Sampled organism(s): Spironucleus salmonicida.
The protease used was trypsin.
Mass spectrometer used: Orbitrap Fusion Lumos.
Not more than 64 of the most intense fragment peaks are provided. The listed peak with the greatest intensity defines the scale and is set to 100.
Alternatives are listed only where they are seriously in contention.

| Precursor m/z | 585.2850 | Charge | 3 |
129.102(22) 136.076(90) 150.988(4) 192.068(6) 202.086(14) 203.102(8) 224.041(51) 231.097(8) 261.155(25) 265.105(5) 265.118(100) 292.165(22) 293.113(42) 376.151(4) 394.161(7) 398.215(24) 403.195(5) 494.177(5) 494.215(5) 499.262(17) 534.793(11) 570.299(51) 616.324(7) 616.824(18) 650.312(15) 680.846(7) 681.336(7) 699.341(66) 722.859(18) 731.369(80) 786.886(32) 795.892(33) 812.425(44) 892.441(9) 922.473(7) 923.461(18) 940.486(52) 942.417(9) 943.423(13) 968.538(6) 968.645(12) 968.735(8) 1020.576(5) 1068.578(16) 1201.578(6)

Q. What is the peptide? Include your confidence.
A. YETEYKQIEATHNK - high

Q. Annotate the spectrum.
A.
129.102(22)[y1-H2O] 136.076(90)[imm Y] 150.988(4)[unknown] 192.068(6)[unknown] 202.086(14)[unknown] 203.102(8)[int(ET-CO)] 224.041(51)[unknown] 231.097(8)[int(ET)] 261.155(25)[y2] 265.105(5)[unknown] 265.118(100)[a2] 292.165(22)[int(YK)] 293.113(42)[b2] 376.151(4)[b3-H2O] 394.161(7)[b3] 398.215(24)[y3] 403.195(5)[unknown] 494.177(5)[unknown] 494.215(5)[unknown] 499.262(17)[y4] 534.793(11)[y9++] 570.299(51)[y5] 616.324(7)[y10++] 616.824(18)[unknown] 650.312(15)[unknown] 680.846(7)[y11++] 681.336(7)[y6-H2O] 699.341(66)[y6] 722.859(18)[y12-NH3++] 731.369(80)[y12++] 786.886(32)[y13-H2O++] 795.892(33)[y13++] 812.425(44)[y7] 892.441(9)[unknown] 922.473(7)[y8-H2O] 923.461(18)[y8-NH3] 940.486(52)[y8] 942.417(9)[b7] 943.423(13)[unknown] 968.538(6)[unknown] 968.645(12)[unknown] 968.735(8)[unknown] 1020.576(5)[unknown] 1068.578(16)[y9] 1201.578(6)[unknown]

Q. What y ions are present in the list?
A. y2, y3, y4, y5, y6, y7, y8, y9, y10, y11, y12 and y13.